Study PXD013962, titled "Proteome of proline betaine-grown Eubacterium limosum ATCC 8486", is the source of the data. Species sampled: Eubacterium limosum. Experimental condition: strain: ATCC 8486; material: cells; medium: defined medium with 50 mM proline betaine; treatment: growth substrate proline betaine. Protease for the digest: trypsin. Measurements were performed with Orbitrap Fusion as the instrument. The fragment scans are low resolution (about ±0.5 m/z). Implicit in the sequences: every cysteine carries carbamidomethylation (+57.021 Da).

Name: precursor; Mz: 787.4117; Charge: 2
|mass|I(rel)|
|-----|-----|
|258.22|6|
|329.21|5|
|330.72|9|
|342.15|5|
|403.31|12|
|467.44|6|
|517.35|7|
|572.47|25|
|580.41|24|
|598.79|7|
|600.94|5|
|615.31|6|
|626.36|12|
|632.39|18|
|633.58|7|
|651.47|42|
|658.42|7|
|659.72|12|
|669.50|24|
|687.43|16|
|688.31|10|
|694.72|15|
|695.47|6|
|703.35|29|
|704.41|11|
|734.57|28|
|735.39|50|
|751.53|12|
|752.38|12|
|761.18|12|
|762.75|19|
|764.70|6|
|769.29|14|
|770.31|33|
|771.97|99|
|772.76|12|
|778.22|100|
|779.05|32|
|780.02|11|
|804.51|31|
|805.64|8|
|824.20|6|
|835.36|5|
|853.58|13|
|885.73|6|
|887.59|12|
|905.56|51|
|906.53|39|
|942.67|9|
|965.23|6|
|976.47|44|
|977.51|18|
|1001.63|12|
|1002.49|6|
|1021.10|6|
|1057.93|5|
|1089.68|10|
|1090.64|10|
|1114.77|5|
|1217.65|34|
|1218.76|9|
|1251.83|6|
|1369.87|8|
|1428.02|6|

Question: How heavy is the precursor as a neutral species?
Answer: 1572.809 Da; that is (m/z − 1.00728) times 2.

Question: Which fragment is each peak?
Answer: y4+ 403.31, y5+ 517.35, y6+ 632.39, y7+ 703.35, y8+ 804.51, y9+ 905.56, y10+ 976.47, y11+ 1089.68, y12+ 1217.65, y14++ 687.43, b7+ 669.50, b8+ 770.31, b10+ 942.67, b15+ 1428.02, y6-NH3+ 615.31, b5-H2O+ 467.44, b6-H2O+ 580.41, b7-H2O+ 651.47, b8-H2O+ 752.38, b9-H2O+ 853.58, p-H2O++ 778.22, y6+ M+1 633.58, y7+ M+1 704.41, y8+ M+1 805.64, y10+ M+1 977.51, y12+ M+1 1218.76

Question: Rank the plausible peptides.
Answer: TVGVQLATTADNGAQK
Confidence: confident

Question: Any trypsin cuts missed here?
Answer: Count: 0.

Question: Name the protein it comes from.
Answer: Amino acid ABC transporter substrate-binding protein (B2M23_15630, A0AAC9W486), residues 150 to 165 (other genes whose proteins hold it: 2).

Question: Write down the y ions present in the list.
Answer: y4, y5, y6, y7, y8, y9, y10, y11, y12 and y14.